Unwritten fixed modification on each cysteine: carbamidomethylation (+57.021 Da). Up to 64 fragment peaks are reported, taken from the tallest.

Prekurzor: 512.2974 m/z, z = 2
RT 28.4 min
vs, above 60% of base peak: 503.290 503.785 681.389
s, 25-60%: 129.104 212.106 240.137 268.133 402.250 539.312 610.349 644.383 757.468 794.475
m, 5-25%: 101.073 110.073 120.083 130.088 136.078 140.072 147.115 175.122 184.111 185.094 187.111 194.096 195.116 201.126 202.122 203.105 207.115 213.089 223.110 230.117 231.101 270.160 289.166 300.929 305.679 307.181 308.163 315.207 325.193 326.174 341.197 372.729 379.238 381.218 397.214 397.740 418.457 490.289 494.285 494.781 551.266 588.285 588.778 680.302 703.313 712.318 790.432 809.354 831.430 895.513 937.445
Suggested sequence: QTIAAHLNR, secure, 99%
Mods: none | Molecular formula: C43H74N16O13 | Theoretical neutral mass: 1022.5621 Da | Precursor error: +17.7 ppm | Intensity explained: 56% | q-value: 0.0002 | Source protein: Putative competence-damage inducible protein (cinA, A0AAW9JPA7) | Location: 79-87
Labelled peaks:
101.073,a_1
110.073,H immonium
175.122,y_1
202.122,a_2
212.106,b_2-H2O
213.089,b_2-NH3
230.117,b_2
270.160,y_4 2+
289.166,y_2
305.679,y_5 2+
315.207,a_3
325.193,b_3-H2O
326.174,b_3-NH3
341.197,y_6 2+
397.214,b_4-NH3
397.740,y_7 2+
402.250,y_3
503.290,parent-H2O 2+
503.785,parent-NH3 2+
539.312,y_4
610.349,y_5
681.389,y_6
794.475,y_7

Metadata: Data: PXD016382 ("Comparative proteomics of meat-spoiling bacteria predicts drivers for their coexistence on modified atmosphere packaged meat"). Conditions of this sample: material: bacterial cells; medium: meat simulation medium; time: exponential growth phase. Peptides were produced with trypsin as the protease. For these measurements the instrument was Q Exactive HF-X and fragmentation was done by HCD.